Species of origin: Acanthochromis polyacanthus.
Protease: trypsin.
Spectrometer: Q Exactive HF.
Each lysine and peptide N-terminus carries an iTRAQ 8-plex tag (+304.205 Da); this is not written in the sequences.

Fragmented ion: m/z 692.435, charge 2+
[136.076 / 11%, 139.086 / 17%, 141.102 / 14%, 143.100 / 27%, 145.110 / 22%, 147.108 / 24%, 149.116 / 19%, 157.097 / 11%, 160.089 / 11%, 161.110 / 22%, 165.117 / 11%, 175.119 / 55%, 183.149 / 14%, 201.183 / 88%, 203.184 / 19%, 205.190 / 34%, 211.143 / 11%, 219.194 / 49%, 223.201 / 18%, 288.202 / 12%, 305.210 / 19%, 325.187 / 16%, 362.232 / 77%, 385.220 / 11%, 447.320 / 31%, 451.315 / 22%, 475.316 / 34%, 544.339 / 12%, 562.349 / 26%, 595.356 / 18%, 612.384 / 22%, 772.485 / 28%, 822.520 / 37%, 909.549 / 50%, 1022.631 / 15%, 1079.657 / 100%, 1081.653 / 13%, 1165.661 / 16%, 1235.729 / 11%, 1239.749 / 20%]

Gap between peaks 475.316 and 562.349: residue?
Gap 87.033: serine (S), residue mass 87.032.

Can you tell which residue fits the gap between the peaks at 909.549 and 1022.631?
Gap of 113.082 observed, consistent with residue mass 113.084 for leucine or isoleucine (L/I).

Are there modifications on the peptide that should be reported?
No, none to report.

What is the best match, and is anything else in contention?
* GISPIPINLR (prob. 99%)

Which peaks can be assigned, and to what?
175.119 -> y1, 183.149 -> internal PI-28, 211.143 -> internal PI, 288.202 -> y2, 305.210 -> whole tag, 325.187 -> internal PIN, 362.232 -> b1, 385.220 -> y3-17, 447.320 -> a2, 475.316 -> b2, 544.339 -> b3-18, 562.349 -> b3, 595.356 -> y5-17, 612.384 -> y5, 772.485 -> b5, 822.520 -> y7, 909.549 -> y8, 1022.631 -> y9

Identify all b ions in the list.
b1, b2, b3 and b5.